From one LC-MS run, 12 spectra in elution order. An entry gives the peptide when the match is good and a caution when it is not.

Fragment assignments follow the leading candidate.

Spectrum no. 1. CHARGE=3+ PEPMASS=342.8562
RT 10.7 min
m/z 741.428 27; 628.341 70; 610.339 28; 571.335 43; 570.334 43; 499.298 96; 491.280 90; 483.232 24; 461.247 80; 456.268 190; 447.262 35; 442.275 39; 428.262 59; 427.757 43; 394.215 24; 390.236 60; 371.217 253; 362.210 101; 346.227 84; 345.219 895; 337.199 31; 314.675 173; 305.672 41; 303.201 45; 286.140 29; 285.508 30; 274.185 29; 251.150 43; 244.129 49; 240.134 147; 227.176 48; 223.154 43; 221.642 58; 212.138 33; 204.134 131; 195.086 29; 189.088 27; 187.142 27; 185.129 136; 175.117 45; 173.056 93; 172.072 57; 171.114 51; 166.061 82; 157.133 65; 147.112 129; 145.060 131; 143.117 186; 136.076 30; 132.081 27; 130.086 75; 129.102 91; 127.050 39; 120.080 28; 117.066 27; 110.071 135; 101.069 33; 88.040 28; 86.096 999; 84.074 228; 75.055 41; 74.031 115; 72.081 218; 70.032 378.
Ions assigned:
147.11 y1 +K
204.13 y2 +G
303.20 y3 +V
390.24 y4 +S
491.28 y5 +T
628.34 y6 +H
314.68 y6^2+
741.43 y7 +I
371.22 y7^2+
427.76 y8^2+ +I
285.51 y8^3+
456.27 y9^2+ +G
173.06 b2 +N[+0.9840]G
286.14 b3 +I
129.10 y1-H2O
130.09 y1-NH3
610.34 y6-H2O
305.67 y6-H2O^2+
362.21 y7-H2O^2+
447.26 y9-H2O^2+
88.04 a1
145.06 a2
143.12 internal-GI-CO
171.11 internal-GI
189.09 internal-TS
223.15 internal-IH-CO
227.18 internal-II
244.13 internal-SVG
251.15 internal-IH
72.08 Imm-V
86.10 Imm-L/I
110.07 Imm-H
ID: N[+0.9840]GIIHTSVGK (99%)
Organism: Pseudomonas taiwanensis

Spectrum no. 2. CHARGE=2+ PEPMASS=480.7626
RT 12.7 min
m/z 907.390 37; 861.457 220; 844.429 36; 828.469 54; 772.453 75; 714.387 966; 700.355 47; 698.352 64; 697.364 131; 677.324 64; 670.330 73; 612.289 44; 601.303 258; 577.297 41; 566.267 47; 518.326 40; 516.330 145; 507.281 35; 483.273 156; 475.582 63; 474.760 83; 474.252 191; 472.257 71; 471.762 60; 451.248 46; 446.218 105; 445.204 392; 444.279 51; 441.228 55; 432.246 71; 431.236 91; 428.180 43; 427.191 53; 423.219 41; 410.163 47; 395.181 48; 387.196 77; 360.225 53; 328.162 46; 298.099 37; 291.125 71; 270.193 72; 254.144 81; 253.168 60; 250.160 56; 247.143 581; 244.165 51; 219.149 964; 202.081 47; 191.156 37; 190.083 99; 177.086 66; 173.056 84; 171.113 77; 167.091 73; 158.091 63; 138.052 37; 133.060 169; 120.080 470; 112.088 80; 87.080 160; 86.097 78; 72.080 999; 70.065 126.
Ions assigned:
133.06 y1 +N
190.08 y2 +G
291.13 y3 +T
445.20 y5 +PG
601.30 y6 +R
714.39 y7 +L
861.46 y8 +F
431.24 y8^2+
247.14 b2 +VF
360.23 b3 +L
516.33 b4 +R
828.47 b8
173.06 y2-NH3
427.19 y5-H2O
428.18 y5-NH3
697.36 y7-NH3
844.43 y8-NH3
219.15 a2
471.76 precursor-H2O^2+
472.26 precursor-NH3^2+
270.19 internal-LR
70.07 Imm-P
72.08 Imm-V
86.10 Imm-L/I
112.09 Imm-R-NH3
120.08 Imm-F
ID: VFLRPGTGN (99%)
Organism: Pseudomonas taiwanensis

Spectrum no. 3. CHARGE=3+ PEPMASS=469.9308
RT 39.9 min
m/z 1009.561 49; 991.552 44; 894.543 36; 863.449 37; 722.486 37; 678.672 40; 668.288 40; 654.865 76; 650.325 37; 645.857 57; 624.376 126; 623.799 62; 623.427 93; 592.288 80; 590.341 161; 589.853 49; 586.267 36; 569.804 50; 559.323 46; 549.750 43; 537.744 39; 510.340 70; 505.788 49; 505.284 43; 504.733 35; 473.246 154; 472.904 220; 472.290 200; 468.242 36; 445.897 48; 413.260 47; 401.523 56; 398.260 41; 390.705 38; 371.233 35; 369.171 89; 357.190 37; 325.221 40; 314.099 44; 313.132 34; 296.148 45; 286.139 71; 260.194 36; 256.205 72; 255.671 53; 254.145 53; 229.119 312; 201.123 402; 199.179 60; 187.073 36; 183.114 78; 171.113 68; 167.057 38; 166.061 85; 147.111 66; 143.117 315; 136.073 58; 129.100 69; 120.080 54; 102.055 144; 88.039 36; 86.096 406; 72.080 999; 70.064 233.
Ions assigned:
147.11 y1 +K
260.19 y2 +L
510.34 y4 +LH
255.67 y4^2+
623.43 y5 +I
722.49 y6 +V
894.54 y8 +N[+0.9840]G
1009.56 y9 +D
505.28 y9^2+
590.34 y11^2+ +GL
654.87 y12^2+ +E
229.12 b2 +VE
286.14 b3 +G
129.10 y1-H2O
991.55 y9-H2O
645.86 y12-H2O^2+
668.29 b7-H2O
201.12 a2
143.12 internal-GL-CO
171.11 internal-GL
187.07 internal-EG
72.08 Imm-V
86.10 Imm-L/I
88.04 Imm-D
102.06 Imm-E
505.79 y9^2+ isotope
ID: VEGLDN[+0.9840]GVILHLK (98%)
Organism: Pseudomonas taiwanensis

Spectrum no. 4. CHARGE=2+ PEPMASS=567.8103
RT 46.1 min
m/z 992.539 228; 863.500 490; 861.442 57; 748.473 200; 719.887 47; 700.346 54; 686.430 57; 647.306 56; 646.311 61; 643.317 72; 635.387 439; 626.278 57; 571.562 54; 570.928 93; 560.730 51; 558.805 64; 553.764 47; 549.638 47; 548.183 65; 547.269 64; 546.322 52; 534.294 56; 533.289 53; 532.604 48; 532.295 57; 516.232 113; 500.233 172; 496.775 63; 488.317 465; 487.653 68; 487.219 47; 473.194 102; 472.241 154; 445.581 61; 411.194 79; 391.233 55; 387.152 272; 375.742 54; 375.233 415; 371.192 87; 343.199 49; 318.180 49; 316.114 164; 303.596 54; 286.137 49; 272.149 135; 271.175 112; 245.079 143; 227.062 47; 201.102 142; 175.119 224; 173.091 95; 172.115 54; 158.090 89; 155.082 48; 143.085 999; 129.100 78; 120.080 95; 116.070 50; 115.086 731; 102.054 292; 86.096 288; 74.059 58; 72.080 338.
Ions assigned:
175.12 y1 +R
375.23 y3 +SI
488.32 y4 +L
635.39 y5 +F
748.47 y6 +L
863.50 y7 +D
992.54 y8 +E
496.78 y8^2+
532.30 y9^2+ +A
387.15 b4
500.23 b5 +L
647.31 b6 +F
158.09 y1-NH3
271.18 y2-NH3
115.09 a2
472.24 a5
558.81 precursor-H2O^2+
245.08 internal-ED
316.11 internal-AED
86.10 Imm-L/I
102.05 Imm-E
120.08 Imm-F
ID: AAEDLFLSIR (99%)
Organism: Pseudomonas taiwanensis

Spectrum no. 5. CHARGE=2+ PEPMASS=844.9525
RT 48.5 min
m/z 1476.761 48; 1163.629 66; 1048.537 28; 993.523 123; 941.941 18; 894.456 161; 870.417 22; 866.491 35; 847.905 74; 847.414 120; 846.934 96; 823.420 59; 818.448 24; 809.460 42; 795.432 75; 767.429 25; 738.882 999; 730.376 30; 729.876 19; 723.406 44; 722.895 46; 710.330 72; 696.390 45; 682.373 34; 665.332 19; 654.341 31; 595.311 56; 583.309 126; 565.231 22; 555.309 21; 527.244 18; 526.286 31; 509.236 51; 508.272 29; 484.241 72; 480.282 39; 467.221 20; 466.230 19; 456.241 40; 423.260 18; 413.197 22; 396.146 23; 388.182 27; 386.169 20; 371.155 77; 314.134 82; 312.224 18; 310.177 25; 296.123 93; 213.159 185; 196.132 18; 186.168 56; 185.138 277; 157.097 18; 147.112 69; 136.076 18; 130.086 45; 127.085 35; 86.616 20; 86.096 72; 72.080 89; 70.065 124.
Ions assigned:
147.11 y1 +K
310.18 y2 +Y
423.26 y3 +I
480.28 y4 +G
595.31 y5 +N[+0.9840]
710.33 y6 +D
823.42 y7 +L
894.46 y8 +A
993.52 y9 +V
1163.63 y11 +GI
1476.76 y14 +PSE
738.88 y14^2+
795.43 y15^2+ +L
213.16 b2 +VL
526.29 b5 +PSE
583.31 b6 +G
696.39 b7 +I
866.49 b9 +VA
130.09 y1-NH3
729.88 y14-H2O^2+
730.38 y14-NH3^2+
508.27 b5-H2O
296.12 internal-PSE-H2O
314.13 internal-PSE
371.16 internal-PSEG
484.24 internal-PSEGI
70.07 Imm-P
72.08 Imm-V
86.10 Imm-L/I
136.08 Imm-Y
ID: VLPSEGIVALDN[+0.9840]GIYK (99%)

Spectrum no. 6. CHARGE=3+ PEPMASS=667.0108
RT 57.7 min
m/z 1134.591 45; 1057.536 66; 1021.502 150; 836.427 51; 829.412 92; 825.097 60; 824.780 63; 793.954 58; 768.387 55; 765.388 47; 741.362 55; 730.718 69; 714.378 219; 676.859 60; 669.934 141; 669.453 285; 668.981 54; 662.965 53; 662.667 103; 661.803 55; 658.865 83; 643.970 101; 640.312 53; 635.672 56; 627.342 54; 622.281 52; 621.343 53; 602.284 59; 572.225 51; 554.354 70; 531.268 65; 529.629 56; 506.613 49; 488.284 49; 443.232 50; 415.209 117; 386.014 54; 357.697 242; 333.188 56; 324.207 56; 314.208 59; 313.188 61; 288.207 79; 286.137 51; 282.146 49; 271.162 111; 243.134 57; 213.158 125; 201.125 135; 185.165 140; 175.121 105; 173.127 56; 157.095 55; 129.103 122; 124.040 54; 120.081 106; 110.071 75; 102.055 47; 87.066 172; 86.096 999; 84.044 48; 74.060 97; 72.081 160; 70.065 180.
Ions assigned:
175.12 y1 +R
288.21 y2 +I
488.28 y4 +EA
714.38 y6 +PE
357.70 y6^2+
829.41 y7 +D
415.21 y7^2+
213.16 b2 +LV
554.35 b5 +IDL
1057.54 b10
185.17 a2
243.13 internal-LE
70.07 Imm-P
72.08 Imm-V
74.06 Imm-T
84.04 Imm-E-H2O
86.10 Imm-L/I
102.06 Imm-E
ID: LVIDLETN[+0.9840]GTLDPEEAIR (75%)

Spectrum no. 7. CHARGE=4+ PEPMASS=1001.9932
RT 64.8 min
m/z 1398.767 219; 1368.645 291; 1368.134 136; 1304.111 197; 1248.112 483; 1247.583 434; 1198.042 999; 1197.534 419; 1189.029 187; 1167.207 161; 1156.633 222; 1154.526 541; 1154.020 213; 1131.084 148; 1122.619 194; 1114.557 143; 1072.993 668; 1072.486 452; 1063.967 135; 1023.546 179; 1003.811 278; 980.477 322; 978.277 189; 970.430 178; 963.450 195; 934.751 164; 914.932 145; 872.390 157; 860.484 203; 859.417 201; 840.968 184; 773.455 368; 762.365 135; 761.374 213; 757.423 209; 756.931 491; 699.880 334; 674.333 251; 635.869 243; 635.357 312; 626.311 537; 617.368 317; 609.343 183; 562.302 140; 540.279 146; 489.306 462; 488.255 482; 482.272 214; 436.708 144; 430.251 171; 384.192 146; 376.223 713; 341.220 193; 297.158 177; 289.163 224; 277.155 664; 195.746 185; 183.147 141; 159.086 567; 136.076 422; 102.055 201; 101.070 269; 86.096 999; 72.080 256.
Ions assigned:
289.16 y2 +NR
488.26 y4 +AQ
674.33 y5 +W
761.37 y6 +S
1072.99 y19^2+
1154.53 y20^2+ +Y
1198.04 y21^2+ +S
1247.58 y22^2+ +V
1304.11 y23^2+ +L
1368.65 y24^2+ +E
277.16 b2 +YL
376.22 b3 +V
489.31 b4 +L
617.37 b5 +Q
773.46 b7 +GV
860.48 b8 +S
1156.63 b11 +PAQ
1398.77 b13 +LE
872.39 y7-NH3
436.71 y7-NH3^2+
1063.97 y19-H2O^2+
1189.03 y21-H2O^2+
297.16 internal-PAQ
341.22 internal-VLQ
384.19 internal-SPAQ
482.27 internal-ERPV
72.08 Imm-V
86.10 Imm-L/I
101.07 Imm-Q
102.06 Imm-E
136.08 Imm-Y
ID: YLVLQGVSPAQLELVSYGEERPVATGN[+0.9840]DEQSWAQNR (50%) or YLVLQGVSPAQLELVSYGEERPVATGNDEQ[+0.9840]SWAQNR (10%) or YLVLQGVSPAQLELVSYGEERPVATGNDEQSWAQNR via the M+1 peak (5%)

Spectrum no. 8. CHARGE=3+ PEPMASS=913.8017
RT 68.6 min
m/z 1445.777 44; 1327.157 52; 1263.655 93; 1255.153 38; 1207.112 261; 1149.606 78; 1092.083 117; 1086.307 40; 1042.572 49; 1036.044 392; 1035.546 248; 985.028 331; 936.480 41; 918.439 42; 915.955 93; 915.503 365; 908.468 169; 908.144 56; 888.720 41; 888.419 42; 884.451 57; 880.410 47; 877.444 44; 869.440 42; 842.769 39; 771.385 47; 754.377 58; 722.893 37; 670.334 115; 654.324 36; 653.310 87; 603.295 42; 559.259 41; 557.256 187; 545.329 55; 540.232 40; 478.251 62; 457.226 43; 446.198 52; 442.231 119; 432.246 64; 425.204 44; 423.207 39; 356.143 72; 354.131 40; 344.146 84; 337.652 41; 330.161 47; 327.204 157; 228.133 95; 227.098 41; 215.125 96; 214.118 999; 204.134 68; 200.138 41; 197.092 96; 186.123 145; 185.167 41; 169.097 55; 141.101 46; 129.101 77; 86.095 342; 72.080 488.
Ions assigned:
204.13 y2 +GK
432.25 y4 +LN[+0.9840]
545.33 y5 +L
1042.57 y10
936.48 y17^2+
985.03 y18^2+ +P
1035.55 y19^2+ +T
1092.08 y20^2+ +I
1149.61 y21^2+ +D
1207.11 y22^2+ +D
1263.66 y23^2+ +L
842.77 y23^3+
214.12 b2 +VN
327.20 b3 +L
442.23 b4 +D
557.26 b5 +D
670.33 b6 +I
771.39 b7 +T
129.10 y1-H2O
1255.15 y23-NH3^2+
197.09 b2-NH3
425.20 b4-NH3
540.23 b5-NH3
653.31 b6-NH3
186.12 a2
908.14 precursor-NH3^3+
200.14 internal-NL-CO
228.13 internal-NL
344.15 internal-LDD
356.14 internal-PEE
457.23 internal-LDDI
72.08 Imm-V
86.10 Imm-L/I
1036.04 y19^2+ isotope
ID: VNLDDITPEEVASWKPGETILLN[+0.9840]GK (90%)

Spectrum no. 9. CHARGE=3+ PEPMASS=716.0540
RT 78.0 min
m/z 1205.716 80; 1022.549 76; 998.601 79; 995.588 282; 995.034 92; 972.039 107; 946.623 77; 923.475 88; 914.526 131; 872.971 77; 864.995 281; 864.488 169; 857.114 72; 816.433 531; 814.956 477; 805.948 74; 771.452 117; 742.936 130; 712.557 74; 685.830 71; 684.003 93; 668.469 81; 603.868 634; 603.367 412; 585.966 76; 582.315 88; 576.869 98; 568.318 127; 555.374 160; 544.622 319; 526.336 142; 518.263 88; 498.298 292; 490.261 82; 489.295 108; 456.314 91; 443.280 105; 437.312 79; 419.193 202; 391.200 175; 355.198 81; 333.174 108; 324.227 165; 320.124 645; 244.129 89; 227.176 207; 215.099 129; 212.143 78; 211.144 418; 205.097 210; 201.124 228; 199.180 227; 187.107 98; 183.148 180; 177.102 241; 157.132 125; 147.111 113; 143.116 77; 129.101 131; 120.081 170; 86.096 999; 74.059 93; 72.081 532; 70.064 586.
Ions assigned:
147.11 y1 +K
74.06 y1^2+
946.62 y8
742.94 y13^2+
771.45 y14^2+ +G
814.96 y15^2+ +S
864.49 y16^2+ +V
205.10 b2 +GF
320.12 b3 +D
419.19 b4 +V
518.26 b5 +V
129.10 y1-H2O
443.28 y4-NH3
668.47 y6-H2O
805.95 y15-H2O^2+
177.10 a2
391.20 a4
244.13 internal-VSG
72.08 Imm-V
86.10 Imm-L/I
120.08 Imm-F
865.00 y16^2+ isotope
ID: GFDVVSGGTQN[+0.9840]HLFLLSLIK (70%) or GFDVVSGGTQ[+0.9840]NHLFLLSLIK (15%)
The doubt is over which residue is modified.
Organism: Pseudomonas taiwanensis

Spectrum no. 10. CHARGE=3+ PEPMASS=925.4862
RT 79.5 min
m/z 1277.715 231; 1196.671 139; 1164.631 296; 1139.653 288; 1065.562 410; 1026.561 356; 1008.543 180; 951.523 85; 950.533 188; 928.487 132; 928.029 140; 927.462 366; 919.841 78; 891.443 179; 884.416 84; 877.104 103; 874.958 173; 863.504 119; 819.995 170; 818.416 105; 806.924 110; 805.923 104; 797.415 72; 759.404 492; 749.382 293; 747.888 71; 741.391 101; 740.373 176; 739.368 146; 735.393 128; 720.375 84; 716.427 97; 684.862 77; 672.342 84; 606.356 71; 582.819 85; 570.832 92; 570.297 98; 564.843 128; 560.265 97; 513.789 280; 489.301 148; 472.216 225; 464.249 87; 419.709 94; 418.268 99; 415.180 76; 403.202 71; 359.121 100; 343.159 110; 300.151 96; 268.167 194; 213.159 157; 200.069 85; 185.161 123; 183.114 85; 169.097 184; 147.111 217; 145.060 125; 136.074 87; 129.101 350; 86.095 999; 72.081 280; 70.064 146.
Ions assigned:
147.11 y1 +K
418.27 y4 +SAI
489.30 y5 +A
716.43 y7 +NL
863.50 y8 +F
950.53 y9 +S
1065.56 y10 +D
1164.63 y11 +V
582.82 y11^2+
1277.72 y12 +I
818.42 y16^2+
874.96 y17^2+ +L
1008.54 y20^2+ +PAV
759.40 b7
464.25 b9^2+ +PA
1026.56 b10 +V
513.79 b10^2+
1139.65 b11 +L
1196.67 b12 +G
684.86 b14^2+ +N[+0.9840]G
749.38 b15^2+ +E
805.92 b16^2+ +I
129.10 y1-H2O
183.11 b2-NH3
741.39 b7-H2O
740.37 b15-H2O^2+
797.42 b16-NH3^2+
169.10 internal-AP
213.16 internal-VL
268.17 internal-VPA
359.12 internal-GN[+0.9840]GE
70.06 Imm-P
72.08 Imm-V
86.10 Imm-L/I
ID: KAPDFTVPAVLGN[+0.9840]GEIVDSFNLASAIK (95%)

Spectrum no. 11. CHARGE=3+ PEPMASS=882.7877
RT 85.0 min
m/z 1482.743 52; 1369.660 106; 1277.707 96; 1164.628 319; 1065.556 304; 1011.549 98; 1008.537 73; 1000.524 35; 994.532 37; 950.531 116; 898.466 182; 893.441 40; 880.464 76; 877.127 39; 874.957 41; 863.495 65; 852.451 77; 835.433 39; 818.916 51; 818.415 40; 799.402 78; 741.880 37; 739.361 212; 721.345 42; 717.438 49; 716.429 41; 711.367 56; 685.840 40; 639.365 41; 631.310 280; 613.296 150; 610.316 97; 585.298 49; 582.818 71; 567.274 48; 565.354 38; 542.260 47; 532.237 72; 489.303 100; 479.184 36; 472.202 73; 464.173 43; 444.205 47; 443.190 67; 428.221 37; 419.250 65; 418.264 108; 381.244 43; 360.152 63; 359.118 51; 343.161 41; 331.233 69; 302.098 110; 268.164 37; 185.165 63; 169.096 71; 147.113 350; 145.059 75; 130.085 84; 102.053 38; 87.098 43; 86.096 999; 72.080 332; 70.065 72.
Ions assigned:
147.11 y1 +K
331.23 y3 +AI
418.26 y4 +S
489.30 y5 +A
716.43 y7 +NL
863.50 y8 +F
950.53 y9 +S
1065.56 y10 +D
1164.63 y11 +V
582.82 y11^2+
1277.71 y12 +I
639.37 y12^2+
818.42 y16^2+
874.96 y17^2+ +L
1008.54 y20^2+ +PAV
169.10 b2 +AP
532.24 b5 +DFT
631.31 b6 +V
799.40 b8 +PA
898.47 b9 +V
1011.55 b10 +L
1369.66 b14
1482.74 b15 +I
130.09 y1-NH3
613.30 b6-H2O
880.46 b9-H2O
877.13 precursor-NH3^3+
268.16 internal-VPA
302.10 internal-N[+0.9840]GE
343.16 internal-LGN[+0.9840]G
359.12 internal-GN[+0.9840]GE
360.15 internal-PDF
464.17 internal-DSFN
70.07 Imm-P
72.08 Imm-V
86.10 Imm-L/I
102.05 Imm-E
87.10 Imm-L/I isotope
818.92 y16^2+ isotope
ID: APDFTVPAVLGN[+0.9840]GEIVDSFNLASAIK (95%)

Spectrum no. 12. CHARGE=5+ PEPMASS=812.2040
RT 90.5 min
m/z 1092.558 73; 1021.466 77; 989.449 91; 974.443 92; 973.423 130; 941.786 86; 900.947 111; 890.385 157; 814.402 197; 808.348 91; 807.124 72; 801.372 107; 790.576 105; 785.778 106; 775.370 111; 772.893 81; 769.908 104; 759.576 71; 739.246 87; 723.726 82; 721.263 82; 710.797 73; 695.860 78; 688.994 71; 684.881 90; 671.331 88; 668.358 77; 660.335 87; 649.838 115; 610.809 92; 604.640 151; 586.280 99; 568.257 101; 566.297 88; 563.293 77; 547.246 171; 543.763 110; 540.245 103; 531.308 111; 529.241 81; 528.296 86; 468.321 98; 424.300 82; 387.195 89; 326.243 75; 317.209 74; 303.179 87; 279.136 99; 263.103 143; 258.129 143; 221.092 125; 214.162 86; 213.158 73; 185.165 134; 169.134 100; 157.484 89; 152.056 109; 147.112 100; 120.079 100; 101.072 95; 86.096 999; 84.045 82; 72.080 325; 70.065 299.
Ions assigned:
303.18 y2 +QR
547.25 y4 +ED
660.34 y5 +I
775.37 y6 +D
890.39 y7 +D
989.45 y8 +V
649.84 y11^2+ +PVL
213.16 b2 +VL
528.30 b5 +TVD
1092.56 b10
695.86 b13^2+ +IQG
529.24 y4-H2O
185.17 a2
70.07 Imm-P
72.08 Imm-V
84.05 Imm-E-H2O
86.10 Imm-L/I
120.08 Imm-F
ID: VLTVDLHADQIQGFFDIPVDNIYGSPVLVDDIEDQR via the M+1 peak (40%) or VLTVDLHADQIQGFFDIPVDN[+0.9840]IYGSPVLVDDIEDQR (30%) or VLTVDLHADQIQ[+0.9840]GFFDIPVDNIYGSPVLVDDIEDQR (15%)
Either deamidation, or the instrument picked a heavier isotope.
Organism: Pseudomonas taiwanensis

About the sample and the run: The sample analysed here came from Pseudomonas taiwanensis. Sample conditions: strain: VLB120; material: cells. Proteolytic enzyme: trypsin. Spectra were acquired on 6550 iFunnel Q-TOF LC/MS.